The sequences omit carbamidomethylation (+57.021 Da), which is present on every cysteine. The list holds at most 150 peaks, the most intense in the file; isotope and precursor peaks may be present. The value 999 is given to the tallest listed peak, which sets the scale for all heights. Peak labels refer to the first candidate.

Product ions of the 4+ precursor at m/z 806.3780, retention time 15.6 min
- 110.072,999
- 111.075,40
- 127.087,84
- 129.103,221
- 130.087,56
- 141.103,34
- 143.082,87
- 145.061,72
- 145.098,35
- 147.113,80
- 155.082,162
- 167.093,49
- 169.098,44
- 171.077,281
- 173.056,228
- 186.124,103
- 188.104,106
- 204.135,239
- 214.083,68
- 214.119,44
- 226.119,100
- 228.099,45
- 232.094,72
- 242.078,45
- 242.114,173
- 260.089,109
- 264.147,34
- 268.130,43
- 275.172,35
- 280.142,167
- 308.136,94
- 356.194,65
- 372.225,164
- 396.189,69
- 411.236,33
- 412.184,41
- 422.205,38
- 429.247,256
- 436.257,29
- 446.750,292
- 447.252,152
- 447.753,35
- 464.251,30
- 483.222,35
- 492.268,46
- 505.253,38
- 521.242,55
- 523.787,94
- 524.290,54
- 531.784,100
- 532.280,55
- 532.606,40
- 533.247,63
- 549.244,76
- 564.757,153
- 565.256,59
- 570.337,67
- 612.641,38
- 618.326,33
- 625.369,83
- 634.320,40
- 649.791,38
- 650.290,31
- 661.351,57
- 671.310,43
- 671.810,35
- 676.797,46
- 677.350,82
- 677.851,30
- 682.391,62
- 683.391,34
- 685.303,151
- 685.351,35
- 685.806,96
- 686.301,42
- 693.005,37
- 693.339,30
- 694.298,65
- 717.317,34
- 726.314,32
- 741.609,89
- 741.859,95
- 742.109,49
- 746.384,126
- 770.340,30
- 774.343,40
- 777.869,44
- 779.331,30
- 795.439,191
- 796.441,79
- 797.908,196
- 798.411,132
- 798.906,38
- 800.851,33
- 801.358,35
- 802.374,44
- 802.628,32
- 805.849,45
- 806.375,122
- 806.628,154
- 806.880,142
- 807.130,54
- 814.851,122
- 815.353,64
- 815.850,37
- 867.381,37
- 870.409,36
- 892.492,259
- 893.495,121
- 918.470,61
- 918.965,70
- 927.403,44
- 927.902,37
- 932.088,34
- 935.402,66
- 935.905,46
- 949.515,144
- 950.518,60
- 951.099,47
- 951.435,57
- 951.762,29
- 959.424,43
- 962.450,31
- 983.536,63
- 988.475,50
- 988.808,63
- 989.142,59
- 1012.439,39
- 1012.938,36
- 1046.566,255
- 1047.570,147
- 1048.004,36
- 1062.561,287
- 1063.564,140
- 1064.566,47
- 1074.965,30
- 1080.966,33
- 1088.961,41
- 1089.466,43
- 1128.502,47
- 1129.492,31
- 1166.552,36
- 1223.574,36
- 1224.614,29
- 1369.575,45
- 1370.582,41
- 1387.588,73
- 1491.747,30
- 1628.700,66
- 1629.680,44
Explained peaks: 110.072 imm. H; 111.075 imm. H 13C; 127.087 int PG-CO; 129.103 y_1-H2O; 130.087 y_1-NH3; 141.103 int AP-CO; 143.082 int P(ox)G-CO; 145.061 a_2; 147.113 y_1; 155.082 int PG; 169.098 int AP; 171.077 int P(ox)G; 173.056 b_2; 186.124 y_2-H2O; 204.135 y_2; 226.119 int GAP; 228.099 int P(ox)GG; 232.094 a_3; 242.078 b_3-H2O; 242.114 int P(ox)GA; 260.089 b_3; 268.130 int P(ox)GP; 275.172 y_3; 308.136 int GHP(ox); 356.194 int P(ox)GGK; 372.225 y_4; 396.189 int P(ox)GAPG; 412.184 int P(ox)GAP(ox)G; 429.247 y_5; 446.750 y_10++; 447.252 y_10++ 13C; 447.753 y_10++ 13C2; 464.251 int PP(ox)GPV; 483.222 int P(ox)GAP(ox)GA; 531.784 y_12++; 533.247 int P(ox)GAPGH; 612.641 y_21+++; 625.369 y_7; 677.350 y_15++; 677.851 y_15++ 13C; 682.391 y_8; 683.391 y_8 13C; 694.298 b_15++; 741.609 y_33++++; 741.859 y_33++++ 13C; 742.109 y_33++++ 13C2; 779.331 b_17++; 795.439 y_9; 796.441 y_9 13C; 797.908 y_18++; 798.411 y_18++ 13C; 798.906 y_18++ 13C2; 806.375 precursor++++; 806.628 precursor++++ 13C; 806.880 precursor++++ 13C2; 807.130 precursor++++ 13C3; 814.851 b_18++; 815.353 b_18++ 13C; 815.850 b_18++ 13C2; 892.492 y_10; 893.495 y_10 13C; 932.088 b_31+++; 935.402 b_21++; 935.905 b_21++ 13C; 949.515 y_11; 950.518 y_11 13C; 951.099 b_32+++; 951.435 b_32+++ 13C; 951.762 b_32+++ 13C2; 988.475 y_33+++; 988.808 y_33+++ 13C; 989.142 y_33+++ 13C2; 1012.439 b_23++; 1012.938 b_23++ 13C; 1062.561 y_12; 1063.564 y_12 13C; 1064.566 y_12 13C2; 1080.966 b_24++; 1369.575 b_15-H2O; 1370.582 b_15-H2O 13C; 1387.588 b_15; 1628.700 b_18
Best match: DGSP(ox)GGKGDRGENGSP(ox)GAP(ox)GAPGHP(ox)GPP(ox)GPVGPAGK (confidence 35%); else DGSP(ox)GGKGDRGENGSP(ox)GAP(ox)GAP(ox)GHPGPP(ox)GPVGPAGK (confidence 20%); else DGSP(ox)GGKGDRGENGSP(ox)GAPGAP(ox)GHP(ox)GPP(ox)GPVGPAGK (confidence 10%); else none of these (confidence 35%)
The doubt is over which residue is modified.
Measured neutral mass: 3221.483 Da

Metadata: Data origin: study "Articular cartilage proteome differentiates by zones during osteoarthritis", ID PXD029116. The sample comes from Homo sapiens. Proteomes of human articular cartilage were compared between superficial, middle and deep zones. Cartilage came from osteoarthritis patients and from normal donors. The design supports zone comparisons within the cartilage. Conditions of this sample: material: articular cartilage; extract: superficial zone. Enzyme used for proteolysis: trypsin. Data acquired on Q Exactive.